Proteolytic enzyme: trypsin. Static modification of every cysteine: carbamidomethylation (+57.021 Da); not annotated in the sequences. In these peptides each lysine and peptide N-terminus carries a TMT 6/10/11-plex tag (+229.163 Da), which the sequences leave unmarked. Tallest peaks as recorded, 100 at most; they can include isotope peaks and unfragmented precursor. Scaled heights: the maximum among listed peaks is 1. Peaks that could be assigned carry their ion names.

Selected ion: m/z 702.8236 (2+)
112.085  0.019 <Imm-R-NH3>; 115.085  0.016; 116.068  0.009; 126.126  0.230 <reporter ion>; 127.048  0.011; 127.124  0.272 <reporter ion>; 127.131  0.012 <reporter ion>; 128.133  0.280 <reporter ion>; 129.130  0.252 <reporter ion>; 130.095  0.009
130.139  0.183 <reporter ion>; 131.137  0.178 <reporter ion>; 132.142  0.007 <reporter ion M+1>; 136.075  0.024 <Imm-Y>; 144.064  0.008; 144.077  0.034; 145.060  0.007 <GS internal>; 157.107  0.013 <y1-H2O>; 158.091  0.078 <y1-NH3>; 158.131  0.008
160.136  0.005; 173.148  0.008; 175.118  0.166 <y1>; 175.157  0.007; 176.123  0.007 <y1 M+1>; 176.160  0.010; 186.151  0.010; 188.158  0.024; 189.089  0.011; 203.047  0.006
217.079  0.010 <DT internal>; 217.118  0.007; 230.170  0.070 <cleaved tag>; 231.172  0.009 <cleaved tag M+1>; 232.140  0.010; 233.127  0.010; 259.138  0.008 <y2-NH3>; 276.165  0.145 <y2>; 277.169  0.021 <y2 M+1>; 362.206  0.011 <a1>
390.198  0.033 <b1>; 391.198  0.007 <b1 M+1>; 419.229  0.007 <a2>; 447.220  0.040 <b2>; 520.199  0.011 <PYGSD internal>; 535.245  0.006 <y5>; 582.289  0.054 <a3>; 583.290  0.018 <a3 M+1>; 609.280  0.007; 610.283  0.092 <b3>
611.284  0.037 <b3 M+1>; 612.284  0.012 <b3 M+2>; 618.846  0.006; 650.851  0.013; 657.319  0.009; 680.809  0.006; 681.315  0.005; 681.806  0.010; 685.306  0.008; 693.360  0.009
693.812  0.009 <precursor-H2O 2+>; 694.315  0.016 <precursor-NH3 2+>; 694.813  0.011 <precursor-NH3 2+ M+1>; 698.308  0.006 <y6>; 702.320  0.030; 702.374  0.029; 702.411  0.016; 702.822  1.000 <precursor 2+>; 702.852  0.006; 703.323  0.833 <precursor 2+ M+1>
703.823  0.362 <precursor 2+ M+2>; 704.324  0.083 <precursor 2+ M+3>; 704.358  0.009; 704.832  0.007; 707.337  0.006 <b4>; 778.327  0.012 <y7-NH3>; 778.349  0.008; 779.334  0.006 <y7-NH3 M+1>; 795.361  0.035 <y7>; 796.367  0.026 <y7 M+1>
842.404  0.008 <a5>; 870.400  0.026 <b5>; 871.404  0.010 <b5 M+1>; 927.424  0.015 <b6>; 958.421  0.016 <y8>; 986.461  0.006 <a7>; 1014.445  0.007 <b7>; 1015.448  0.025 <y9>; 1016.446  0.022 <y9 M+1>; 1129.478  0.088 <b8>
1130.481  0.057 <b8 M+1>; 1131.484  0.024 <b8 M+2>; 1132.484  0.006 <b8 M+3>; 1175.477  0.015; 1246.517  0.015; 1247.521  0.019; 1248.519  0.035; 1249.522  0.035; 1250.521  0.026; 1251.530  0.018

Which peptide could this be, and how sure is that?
{"CGYPYGSDTR": 0.99}

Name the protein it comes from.
P-type Ca(2+) transporter (HaLaN_05580, A0A699YLT4, Haematococcus lacustris), residues 432 to 441.